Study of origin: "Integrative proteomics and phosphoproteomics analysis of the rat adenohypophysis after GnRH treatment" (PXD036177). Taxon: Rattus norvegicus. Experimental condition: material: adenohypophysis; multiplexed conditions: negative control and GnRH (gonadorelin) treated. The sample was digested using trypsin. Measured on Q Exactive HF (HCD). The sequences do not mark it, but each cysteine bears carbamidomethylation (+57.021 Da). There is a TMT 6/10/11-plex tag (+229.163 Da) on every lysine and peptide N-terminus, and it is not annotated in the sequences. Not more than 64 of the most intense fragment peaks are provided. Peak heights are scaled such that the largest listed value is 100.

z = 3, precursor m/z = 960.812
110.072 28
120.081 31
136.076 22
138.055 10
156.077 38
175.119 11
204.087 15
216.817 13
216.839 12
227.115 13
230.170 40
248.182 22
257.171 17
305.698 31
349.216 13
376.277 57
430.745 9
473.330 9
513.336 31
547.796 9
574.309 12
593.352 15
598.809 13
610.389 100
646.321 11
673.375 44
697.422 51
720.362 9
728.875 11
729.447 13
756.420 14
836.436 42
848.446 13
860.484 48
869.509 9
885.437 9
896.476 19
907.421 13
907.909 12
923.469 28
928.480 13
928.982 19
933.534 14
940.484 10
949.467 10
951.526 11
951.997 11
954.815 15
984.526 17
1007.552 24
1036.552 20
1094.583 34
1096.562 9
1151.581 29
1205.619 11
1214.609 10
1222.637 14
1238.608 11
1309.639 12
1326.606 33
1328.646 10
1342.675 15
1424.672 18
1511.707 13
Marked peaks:
376.277,y1 +K
513.336,y2 +H
257.171,y2++
610.389,y3 +P
305.698,y3++
697.422,y4 +S
349.216,y4++
860.484,y5 +Y
430.745,y5++
1007.552,y6 +F
1094.583,y7 +S
547.796,y7++
1222.637,y8 +Q
728.875,y10++ +SF
574.309,b3 +ESQ
673.375,b4 +V
836.436,b5 +Y
923.469,b6 +S
1036.552,b7 +L
1151.581,b8 +D
1238.608,b9 +S
1309.639,b10 +A
1424.672,b11 +D
1511.707,b12 +S
1205.619,y8-NH3
720.362,y10-NH3++
954.815,precursor-H2O+++
110.072,imm(H)
120.081,imm(F)
136.076,imm(Y)
230.170,cleaved tag
Candidate sequences:
#1 ESQVYSLDSADSFQSFYSPHK	0.99
Theoretical neutral mass: 2879.4019 Da
Protein: Syntaxin-binding protein 1 (Stxbp1, P61765)
Residues whose order the peaks leave open: E1-Q3